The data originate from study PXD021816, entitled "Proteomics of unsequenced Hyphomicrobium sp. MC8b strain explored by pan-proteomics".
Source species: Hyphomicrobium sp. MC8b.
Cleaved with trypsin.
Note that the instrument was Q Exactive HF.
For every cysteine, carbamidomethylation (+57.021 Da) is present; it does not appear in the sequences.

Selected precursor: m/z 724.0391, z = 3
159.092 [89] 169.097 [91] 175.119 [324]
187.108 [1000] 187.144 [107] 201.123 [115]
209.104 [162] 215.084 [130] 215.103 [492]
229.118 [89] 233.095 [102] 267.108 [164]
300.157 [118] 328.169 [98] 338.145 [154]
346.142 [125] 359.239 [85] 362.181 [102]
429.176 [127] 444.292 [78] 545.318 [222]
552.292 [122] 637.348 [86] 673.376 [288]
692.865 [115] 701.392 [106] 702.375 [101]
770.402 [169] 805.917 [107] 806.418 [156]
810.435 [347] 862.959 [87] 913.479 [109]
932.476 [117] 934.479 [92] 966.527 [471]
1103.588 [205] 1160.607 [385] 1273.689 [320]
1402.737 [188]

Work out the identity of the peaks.
159.092 (immonium W) | 175.119 (y(1)) | 187.108 (a(2)) | 209.104 (int. AH) | 215.084 (int. MT-18) | 215.103 (b(2)) | 233.095 (int. MT) | 267.108 (int. HE) | 300.157 (int. ELG) | 338.145 (int. AHE) | 346.142 (b(3)) | 359.239 (y(3)) | 429.176 (b(4)-18) | 545.318 (y(4)) | 552.292 (y(9)^2+) | 637.348 (y(11)^2+) | 673.376 (y(5)) | 692.865 (y(12)-18^2+) | 770.402 (y(13)^2+) | 805.917 (y(14)^2+) | 806.418 (y(14)^2+ iso1) | 810.435 (y(6)) | 966.527 (y(8)) | 1103.588 (y(9)) | 1160.607 (y(10)) | 1273.689 (y(11)) | 1402.737 (y(12))

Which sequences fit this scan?
DVMTLAHELGHGVHQWLAR
Conf.: confident, 99%

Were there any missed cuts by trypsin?
No site was missed.

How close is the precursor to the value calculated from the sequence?
Calc. m/z 724.0373, error +2.4 ppm.

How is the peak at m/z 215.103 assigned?
Assignment for m/z 215.103: b(2), i.e. the first 2 residues (DV), charge 1+.

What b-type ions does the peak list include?
b2 and b3.